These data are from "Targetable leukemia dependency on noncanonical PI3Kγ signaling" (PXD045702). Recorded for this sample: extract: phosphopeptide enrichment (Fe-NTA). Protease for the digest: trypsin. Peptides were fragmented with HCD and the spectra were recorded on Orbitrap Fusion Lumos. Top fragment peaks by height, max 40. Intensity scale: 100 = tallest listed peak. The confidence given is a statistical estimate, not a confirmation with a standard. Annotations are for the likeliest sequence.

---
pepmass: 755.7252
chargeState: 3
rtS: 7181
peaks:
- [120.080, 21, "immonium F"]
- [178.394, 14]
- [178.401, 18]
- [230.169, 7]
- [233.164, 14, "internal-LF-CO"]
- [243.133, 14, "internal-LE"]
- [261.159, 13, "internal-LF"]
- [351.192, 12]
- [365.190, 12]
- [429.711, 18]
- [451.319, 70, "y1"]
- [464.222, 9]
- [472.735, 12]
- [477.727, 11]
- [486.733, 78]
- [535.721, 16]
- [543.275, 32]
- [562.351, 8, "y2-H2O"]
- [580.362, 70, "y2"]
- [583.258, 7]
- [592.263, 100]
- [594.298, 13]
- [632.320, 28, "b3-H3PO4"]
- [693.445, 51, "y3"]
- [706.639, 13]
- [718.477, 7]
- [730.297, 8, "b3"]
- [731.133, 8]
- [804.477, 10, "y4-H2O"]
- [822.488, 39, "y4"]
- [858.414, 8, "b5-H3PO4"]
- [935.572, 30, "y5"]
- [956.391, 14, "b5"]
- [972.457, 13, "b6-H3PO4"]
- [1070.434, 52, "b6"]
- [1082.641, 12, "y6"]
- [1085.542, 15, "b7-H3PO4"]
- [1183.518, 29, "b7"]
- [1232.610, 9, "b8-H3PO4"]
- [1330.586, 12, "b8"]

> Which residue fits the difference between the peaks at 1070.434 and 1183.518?
The spacing comes out at 113.084. That corresponds to leucine or isoleucine (L/I), residue mass 113.084.

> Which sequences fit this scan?
1. (+304.21)-EES(+79.97)PENLFLELEK(+304.21), probability 0.99